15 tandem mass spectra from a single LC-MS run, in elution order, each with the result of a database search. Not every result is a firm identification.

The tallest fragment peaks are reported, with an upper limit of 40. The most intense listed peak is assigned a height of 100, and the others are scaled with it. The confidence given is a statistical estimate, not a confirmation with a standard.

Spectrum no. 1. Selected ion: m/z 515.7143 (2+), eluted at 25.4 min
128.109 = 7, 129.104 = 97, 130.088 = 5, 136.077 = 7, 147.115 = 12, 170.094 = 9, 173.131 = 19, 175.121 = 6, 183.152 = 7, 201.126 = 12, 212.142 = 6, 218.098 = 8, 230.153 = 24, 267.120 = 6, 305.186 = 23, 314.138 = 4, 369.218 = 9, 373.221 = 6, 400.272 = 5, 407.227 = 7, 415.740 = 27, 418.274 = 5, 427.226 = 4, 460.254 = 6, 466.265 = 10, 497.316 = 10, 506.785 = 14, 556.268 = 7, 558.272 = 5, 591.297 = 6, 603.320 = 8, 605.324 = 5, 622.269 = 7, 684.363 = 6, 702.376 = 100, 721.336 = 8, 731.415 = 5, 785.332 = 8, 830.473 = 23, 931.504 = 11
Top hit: NMYGM(+15.99)NER
Reliability: 90%
Backbone bonds with an ion: 3 of 7
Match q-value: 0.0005
Peaks accounted for:
y1	175.121
y5	622.269
y6	785.332
a2	218.098
immonium Y	136.077

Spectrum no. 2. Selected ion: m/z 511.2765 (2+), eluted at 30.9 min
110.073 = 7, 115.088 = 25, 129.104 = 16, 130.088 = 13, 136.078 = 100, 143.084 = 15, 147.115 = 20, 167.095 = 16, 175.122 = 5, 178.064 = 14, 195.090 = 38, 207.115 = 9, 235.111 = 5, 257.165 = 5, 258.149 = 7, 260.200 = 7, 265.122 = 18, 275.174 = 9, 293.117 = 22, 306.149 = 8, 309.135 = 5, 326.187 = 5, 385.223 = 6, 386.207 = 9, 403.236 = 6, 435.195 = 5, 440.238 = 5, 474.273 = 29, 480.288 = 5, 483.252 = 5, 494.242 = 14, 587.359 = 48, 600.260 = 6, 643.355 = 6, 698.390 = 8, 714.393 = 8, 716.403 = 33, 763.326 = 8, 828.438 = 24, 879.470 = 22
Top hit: AAYELAQQK
Reliability: 99%
Backbone bonds with an ion: 7 of 8
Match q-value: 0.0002
Peaks accounted for:
y1	147.115
y2	275.174
y3	403.236
y4	474.273
y5	587.359
y6	716.403
y7	879.470
y7++	440.238
b2	143.084
b3	306.149
b4	435.195
y1-H2O	129.104
y1-NH3	130.088
y2-H2O	257.165
y2-NH3	258.149
y3-H2O	385.223
y3-NH3	386.207
y6-H2O	698.390
a2	115.088
internal AY-CO	207.115
internal AY	235.111
internal YE-CO	265.122
internal YE	293.117
immonium Y	136.078
Looks chimeric with: GHNAYGYLK (2+, m/z 511.76): b2 195.090, y2 260.200, b3 309.135, y4 480.288, b6 600.260, y5 643.355, y6 714.393, b7 763.326, y7 828.438

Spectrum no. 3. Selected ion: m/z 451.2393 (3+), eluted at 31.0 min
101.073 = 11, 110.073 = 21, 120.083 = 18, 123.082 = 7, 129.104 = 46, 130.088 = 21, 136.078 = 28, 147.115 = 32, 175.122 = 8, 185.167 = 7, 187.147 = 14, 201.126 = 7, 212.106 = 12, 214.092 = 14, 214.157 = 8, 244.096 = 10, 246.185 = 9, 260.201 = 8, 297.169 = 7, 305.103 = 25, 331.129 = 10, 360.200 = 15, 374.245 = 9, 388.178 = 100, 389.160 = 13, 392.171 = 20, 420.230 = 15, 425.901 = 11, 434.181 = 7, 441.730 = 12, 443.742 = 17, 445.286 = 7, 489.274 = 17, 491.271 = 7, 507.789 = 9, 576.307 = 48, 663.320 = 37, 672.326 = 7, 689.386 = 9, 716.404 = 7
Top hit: KYQAGDLSDQVK
Reliability: 99%
Backbone bonds with an ion: 8 of 11
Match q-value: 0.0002
Peaks accounted for:
y1	147.115
y2	246.185
y3	374.245
y4	489.274
y5	576.307
y6	689.386
b3	420.230
b4	491.271
b6	663.320
y1-H2O	129.104
y1-NH3	130.088
internal AGD	244.096
internal SDQ	331.129
immonium Q	101.073
immonium Y	136.078

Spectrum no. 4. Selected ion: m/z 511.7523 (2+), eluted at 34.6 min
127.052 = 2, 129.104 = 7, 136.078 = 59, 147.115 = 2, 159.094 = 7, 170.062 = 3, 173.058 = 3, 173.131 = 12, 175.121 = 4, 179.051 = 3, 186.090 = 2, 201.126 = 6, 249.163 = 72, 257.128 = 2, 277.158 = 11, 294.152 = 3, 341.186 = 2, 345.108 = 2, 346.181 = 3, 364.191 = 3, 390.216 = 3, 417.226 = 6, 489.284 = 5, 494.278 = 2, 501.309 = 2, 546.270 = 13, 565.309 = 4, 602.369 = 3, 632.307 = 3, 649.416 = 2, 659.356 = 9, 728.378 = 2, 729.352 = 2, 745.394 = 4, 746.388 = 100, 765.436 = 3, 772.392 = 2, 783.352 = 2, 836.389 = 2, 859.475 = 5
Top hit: GDGDIASLM(+15.99)K
Reliability: 90%
Backbone bonds with an ion: 5 of 9
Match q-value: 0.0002
Peaks accounted for:
y1	147.115
y2	294.152
y5	565.309
b2	173.058
b4	345.108
b8	729.352
y1-H2O	129.104
y5-CH4SO	501.309
Looks chimeric with: YISIENQR (2+, m/z 511.77): y1 175.121, b2 277.158, b3 364.191, y3 417.226, y4 546.270, y5 659.356, y6 746.388, y7 859.475

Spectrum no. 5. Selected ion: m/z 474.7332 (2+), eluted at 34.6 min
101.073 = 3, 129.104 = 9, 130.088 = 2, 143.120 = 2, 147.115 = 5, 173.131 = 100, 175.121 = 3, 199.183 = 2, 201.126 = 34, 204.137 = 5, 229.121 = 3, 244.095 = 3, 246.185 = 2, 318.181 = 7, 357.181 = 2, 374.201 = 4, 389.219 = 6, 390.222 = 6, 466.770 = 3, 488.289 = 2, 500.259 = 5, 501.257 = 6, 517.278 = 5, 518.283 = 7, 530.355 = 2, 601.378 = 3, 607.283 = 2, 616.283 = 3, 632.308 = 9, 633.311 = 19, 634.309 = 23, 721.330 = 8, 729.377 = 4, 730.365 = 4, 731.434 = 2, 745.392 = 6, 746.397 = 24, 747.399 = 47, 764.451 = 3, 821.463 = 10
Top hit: GGLNDDMVK
Reliability: 90%
Backbone bonds with an ion: 4 of 8
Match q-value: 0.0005
Peaks accounted for:
y1	147.115
y2	246.185
y5	607.283
y6	721.330
y1-H2O	129.104
y1-NH3	130.088

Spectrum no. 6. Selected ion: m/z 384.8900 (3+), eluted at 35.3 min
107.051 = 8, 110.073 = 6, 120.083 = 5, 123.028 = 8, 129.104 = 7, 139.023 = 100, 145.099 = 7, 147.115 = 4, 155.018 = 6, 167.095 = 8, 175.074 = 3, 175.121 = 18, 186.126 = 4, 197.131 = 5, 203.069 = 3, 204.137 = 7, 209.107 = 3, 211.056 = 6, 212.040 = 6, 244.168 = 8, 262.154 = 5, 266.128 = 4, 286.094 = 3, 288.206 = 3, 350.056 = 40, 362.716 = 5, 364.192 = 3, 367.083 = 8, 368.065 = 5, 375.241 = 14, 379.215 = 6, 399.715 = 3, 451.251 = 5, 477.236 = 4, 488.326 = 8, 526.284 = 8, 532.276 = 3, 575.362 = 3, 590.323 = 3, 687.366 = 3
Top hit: QLIAHISADGK
Reliability: 90%
Backbone bonds with an ion: 6 of 10
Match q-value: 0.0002
Peaks accounted for:
y1	147.115
y2	204.137
y5	477.236
y6	590.323
y7++	364.192
y8++	399.715
y1-H2O	129.104
y2-H2O	186.126
p-NH3+++	379.215
immonium H	110.073

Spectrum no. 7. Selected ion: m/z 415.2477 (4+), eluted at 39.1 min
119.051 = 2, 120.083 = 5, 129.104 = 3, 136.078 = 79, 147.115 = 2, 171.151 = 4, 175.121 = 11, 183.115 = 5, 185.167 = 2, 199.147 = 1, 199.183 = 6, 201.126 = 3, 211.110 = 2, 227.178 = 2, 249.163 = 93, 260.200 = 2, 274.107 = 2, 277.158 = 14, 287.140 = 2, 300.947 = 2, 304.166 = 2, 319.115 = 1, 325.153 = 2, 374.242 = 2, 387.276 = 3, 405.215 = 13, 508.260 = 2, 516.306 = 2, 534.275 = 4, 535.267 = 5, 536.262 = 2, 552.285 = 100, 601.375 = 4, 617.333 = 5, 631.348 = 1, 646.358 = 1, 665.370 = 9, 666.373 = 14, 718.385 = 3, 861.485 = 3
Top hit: IIVVSDAVSKDDLRK
Reliability: 90%
Backbone bonds with an ion: 6 of 14
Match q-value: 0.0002
Peaks accounted for:
y1	147.115
y5	646.358
y7	861.485
y9++	516.306
y11++	617.333
b2	227.178
y1-H2O	129.104
a2	199.183

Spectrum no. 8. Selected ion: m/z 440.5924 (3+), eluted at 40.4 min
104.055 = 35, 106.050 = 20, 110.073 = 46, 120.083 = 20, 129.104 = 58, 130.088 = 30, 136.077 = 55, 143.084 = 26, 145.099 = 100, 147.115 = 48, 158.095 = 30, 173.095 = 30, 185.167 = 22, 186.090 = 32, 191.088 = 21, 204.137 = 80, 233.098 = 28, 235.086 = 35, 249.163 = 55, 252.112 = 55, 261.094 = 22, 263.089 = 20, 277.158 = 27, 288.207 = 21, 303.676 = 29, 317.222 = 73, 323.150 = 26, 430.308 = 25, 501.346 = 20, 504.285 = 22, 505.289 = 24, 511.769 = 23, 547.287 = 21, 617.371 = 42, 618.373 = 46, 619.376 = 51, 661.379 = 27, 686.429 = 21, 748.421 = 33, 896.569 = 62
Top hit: TANHPLANAILGK
Reliability: 99%
Backbone bonds with an ion: 8 of 12
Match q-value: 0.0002
Peaks accounted for:
y1	147.115
y2	204.137
y3	317.222
y4	430.308
y5	501.346
y7	686.429
y9	896.569
b2	173.095
y1-H2O	129.104
y1-NH3	130.088
a2	145.099
internal ANH	323.150
immonium H	110.073

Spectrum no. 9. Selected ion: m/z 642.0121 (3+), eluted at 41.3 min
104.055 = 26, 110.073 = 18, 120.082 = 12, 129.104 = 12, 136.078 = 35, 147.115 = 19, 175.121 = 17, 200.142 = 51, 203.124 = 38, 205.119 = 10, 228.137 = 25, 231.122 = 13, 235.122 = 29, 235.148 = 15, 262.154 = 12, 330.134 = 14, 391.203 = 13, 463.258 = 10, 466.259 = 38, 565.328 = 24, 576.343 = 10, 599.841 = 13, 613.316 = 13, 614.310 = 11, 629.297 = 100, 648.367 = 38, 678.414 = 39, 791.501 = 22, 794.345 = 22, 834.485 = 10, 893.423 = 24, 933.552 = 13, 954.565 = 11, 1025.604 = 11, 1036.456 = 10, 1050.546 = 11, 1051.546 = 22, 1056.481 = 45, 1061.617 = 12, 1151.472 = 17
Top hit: VEERDPHQVEFLQAVK
Reliability: 90%
Backbone bonds with an ion: 6 of 15
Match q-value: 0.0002
Peaks accounted for:
y1	147.115
y7	834.485
y8	933.552
y9	1061.617
y10++	599.841
y11++	648.367
b5	629.297
y1-H2O	129.104
immonium H	110.073
immonium F	120.082
Looks chimeric with: EEAYILVGPHR (2+, m/z 642.35): y1 175.121, b3 330.134, y4 466.259, y5 565.328, y6 678.414, y7 791.501, y8 954.565, y9 1025.604

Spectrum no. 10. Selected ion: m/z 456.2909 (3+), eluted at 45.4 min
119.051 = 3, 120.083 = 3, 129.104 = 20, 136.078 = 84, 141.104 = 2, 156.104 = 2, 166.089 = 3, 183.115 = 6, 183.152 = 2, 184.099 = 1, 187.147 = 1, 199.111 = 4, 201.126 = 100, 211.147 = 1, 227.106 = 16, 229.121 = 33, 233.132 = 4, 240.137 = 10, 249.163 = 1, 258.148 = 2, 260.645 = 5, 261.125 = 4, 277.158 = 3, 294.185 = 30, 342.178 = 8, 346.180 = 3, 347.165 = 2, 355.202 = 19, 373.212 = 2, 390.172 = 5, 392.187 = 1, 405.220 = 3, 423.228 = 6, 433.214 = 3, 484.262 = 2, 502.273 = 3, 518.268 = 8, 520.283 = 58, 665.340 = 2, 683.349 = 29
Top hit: LTPIVVVNKIDR
Reliability: 60%
Peaks accounted for:
b3-H2O	294.185
a2	187.147

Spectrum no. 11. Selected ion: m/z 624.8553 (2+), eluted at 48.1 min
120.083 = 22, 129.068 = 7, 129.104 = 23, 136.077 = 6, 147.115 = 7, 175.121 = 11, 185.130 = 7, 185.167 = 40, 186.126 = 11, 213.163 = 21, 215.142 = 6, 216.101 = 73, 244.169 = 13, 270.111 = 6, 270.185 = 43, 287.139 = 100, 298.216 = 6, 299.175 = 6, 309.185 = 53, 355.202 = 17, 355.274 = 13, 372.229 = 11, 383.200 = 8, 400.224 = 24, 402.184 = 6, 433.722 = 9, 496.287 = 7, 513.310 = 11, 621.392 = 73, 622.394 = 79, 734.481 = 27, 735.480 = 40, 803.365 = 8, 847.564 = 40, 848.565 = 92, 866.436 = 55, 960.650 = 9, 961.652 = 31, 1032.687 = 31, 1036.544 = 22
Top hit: VIGLPGDSISYK
Reliability: 90%
Backbone bonds with an ion: 4 of 11
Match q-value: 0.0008
Peaks accounted for:
y1	147.115
y8	866.436
y8++	433.722
y10	1036.544
b2	213.163
b3	270.185
y1-H2O	129.104
a2	185.167
immonium Y	136.077
Looks chimeric with: TNAILLPHVIR (2+, m/z 623.89): y1 175.121, b2 216.101, b3 287.139, b4 400.224, b5 513.310, y5 621.392, y6 734.481, y7 847.564, y8 960.650

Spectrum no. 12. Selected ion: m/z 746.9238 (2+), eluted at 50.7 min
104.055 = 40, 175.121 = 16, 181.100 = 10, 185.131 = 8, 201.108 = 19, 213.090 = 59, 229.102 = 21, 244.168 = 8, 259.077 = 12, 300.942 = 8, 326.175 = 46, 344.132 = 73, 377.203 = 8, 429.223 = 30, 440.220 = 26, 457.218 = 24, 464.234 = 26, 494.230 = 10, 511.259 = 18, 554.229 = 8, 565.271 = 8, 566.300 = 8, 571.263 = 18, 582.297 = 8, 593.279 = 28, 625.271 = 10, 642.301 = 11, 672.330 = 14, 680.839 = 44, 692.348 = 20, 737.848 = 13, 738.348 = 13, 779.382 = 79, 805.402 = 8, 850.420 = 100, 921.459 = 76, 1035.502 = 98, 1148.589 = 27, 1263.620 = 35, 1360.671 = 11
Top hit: LALEAGEMHLLAPK
Reliability: 60%
Peaks accounted for:
y2	244.168
b2	185.131
immonium M	104.055

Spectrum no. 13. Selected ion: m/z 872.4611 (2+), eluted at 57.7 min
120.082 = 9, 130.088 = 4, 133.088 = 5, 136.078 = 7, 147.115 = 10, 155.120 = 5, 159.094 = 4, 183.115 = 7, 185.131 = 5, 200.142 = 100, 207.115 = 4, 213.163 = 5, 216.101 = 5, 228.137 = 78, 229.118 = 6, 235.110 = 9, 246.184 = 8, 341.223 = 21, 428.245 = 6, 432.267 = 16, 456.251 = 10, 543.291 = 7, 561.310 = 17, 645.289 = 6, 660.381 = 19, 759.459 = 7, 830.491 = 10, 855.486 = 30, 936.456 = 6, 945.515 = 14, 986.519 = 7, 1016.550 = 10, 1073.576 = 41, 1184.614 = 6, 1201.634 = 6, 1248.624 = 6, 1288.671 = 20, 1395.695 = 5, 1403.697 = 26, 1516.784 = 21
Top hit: NILDSQGADAVVEWVK
Reliability: 99%
Backbone bonds with an ion: 13 of 15
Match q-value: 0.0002
Peaks accounted for:
y1	147.115
y2	246.184
y3	432.267
y4	561.310
y5	660.381
y7	830.491
y8	945.515
y9	1016.550
y10	1073.576
y11	1201.634
y12	1288.671
y13	1403.697
y14	1516.784
b2	228.137
b3	341.223
b4	456.251
y1-NH3	130.088
y11-NH3	1184.614
a2	200.142
internal SQ	216.101
immonium W	159.094

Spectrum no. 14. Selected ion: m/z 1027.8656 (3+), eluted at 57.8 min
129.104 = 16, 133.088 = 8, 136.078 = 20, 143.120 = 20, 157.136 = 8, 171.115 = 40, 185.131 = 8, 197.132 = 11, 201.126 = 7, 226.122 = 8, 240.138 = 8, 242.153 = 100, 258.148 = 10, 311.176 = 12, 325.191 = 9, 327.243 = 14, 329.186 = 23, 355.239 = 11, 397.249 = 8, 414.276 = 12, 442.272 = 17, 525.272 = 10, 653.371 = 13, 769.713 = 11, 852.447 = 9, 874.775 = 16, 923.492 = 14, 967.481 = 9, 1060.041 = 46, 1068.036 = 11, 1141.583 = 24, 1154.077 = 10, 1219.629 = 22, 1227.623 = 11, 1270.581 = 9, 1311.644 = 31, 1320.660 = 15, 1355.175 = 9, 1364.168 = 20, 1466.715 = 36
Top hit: GLALSW(+15.99)GVYPQVAEKPVSTDDMFNLATR
Reliability: 90%
Backbone bonds with an ion: 12 of 27
Peaks accounted for:
y7	852.447
y8	967.481
y11	1270.581
y13	1466.715
y19++	1060.041
y20++	1141.583
y22++	1219.629
y23++	1320.660
y24++	1364.168
b2	171.115
b3	242.153
b4	355.239
b5	442.272
b24++	1311.644
y24-H2O++	1355.175
a2	143.120
a4	327.243
a5	414.276
internal LA-CO	157.136
internal LA	185.131
internal PV	197.132
internal LS	201.126
internal PQ	226.122
internal EK-H2O	240.138
internal EK	258.148
internal AEK-H2O	311.176
internal PQV	325.191
internal AEK	329.186
internal PQVAE	525.272
internal PQVAEK	653.371
immonium Y	136.078

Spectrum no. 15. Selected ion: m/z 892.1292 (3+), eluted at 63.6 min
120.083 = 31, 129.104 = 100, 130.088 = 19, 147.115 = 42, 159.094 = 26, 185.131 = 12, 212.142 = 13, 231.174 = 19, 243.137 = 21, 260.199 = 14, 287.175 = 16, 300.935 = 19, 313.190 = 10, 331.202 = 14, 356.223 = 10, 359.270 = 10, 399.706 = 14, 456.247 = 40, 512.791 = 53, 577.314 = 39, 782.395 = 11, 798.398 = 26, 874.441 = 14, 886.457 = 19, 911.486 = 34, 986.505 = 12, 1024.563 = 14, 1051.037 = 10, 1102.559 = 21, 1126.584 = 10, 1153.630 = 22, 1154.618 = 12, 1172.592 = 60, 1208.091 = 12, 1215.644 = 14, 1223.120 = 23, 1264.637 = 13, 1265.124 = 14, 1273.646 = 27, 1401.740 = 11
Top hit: KTTPFEFFQFWLNQDDRDVIK
Reliability: 90%
Backbone bonds with an ion: 9 of 20
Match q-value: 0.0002
Peaks accounted for:
y1	147.115
y2	260.199
y3	359.270
y9	1102.559
y10	1215.644
y11	1401.740
y18++	1172.592
y19++	1223.120
b3	331.202
b9	1126.584
b10	1273.646
b19++	1208.091
b20++	1264.637
y1-H2O	129.104
y1-NH3	130.088
y20-NH3++	1265.124
b2-H2O	212.142
b3-H2O	313.190
p-NH3+++	886.457
immonium F	120.083
immonium W	159.094

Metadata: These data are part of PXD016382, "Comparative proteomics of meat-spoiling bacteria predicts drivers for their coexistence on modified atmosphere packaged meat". Conditions of this sample: material: bacterial cells; medium: meat simulation medium; time: exponential growth phase. The proteins had been digested by trypsin. Acquisition: HCD on Q Exactive HF-X.